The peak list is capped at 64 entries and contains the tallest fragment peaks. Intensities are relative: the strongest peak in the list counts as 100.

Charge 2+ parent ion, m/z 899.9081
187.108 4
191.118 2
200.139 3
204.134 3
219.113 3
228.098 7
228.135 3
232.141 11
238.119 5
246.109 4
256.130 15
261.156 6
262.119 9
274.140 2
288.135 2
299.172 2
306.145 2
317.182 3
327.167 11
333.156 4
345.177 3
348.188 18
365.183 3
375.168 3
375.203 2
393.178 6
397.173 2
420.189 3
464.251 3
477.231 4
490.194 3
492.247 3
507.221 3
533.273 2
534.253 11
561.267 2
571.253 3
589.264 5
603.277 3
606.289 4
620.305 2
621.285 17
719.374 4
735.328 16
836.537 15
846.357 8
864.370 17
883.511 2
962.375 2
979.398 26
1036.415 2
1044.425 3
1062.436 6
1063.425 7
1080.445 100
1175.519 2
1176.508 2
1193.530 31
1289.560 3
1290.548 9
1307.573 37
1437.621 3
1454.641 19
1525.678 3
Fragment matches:
1080.445	y11
1307.573	y13
1193.530	y12
979.398	y10
1454.641	y14
348.188	y4
864.370	y9
621.285	y7
735.328	y8
256.130	b3-H2O
534.253	y6
327.167	b4-H2O
1290.548	y13-NH3
262.119	int(FN)
846.357	y9-H2O
1063.425	y11-NH3
228.098	int(SSA-H2O)
1062.436	y11-H2O
261.156	y3
393.178	int(SSAF)
589.264	b6-NH3
606.289	b6
187.108	b2
333.156	int(AFN)
477.231	y5
246.109	int(SSA)
719.374	b7
1437.621	y14-NH3
492.247	b5
228.135	int(NI)
204.134	y2
603.277	y7-H2O
464.251	a5
1525.678	y15
200.139	int(NI-CO)
317.182	a4
420.189	int(SAFN)
1289.560	y13-H2O
219.113	int(AF)
345.177	b4
274.140	b3
191.118	int(AF-CO)
962.375	y10-NH3
1176.508	y12-NH3
1175.519	y12-H2O
375.203	int(FNI)
306.145	int(SAF)
288.135	int(SAF-H2O)
Call: VSSAFNITDENSGESGGK
How sure: 99%
Modifications: none | Molecular formula: C73H115N21O32 | Error: -0.0 ppm | Explained intensity: 88% | Bonds covered: 15 of 17 | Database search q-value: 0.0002 | Source protein: Intermembrane lipid transfer protein VPS13 (VPS13, Q07878) | Protein's organism: Saccharomyces cerevisiae | Observed mass: 1797.802 Da

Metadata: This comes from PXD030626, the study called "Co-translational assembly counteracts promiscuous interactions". Sampled organism(s): Saccharomyces cerevisiae. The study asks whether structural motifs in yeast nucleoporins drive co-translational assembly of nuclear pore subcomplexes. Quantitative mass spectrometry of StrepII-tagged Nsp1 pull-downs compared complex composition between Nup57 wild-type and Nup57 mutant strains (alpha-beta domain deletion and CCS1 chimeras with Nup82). Conditions of this sample: material: affinity pull-down eluate. Proteins were digested with trypsin. MS/MS acquired on Orbitrap Fusion Lumos. Processing: isotope clusters collapsed and converted to charge 1; other peaks left as measured.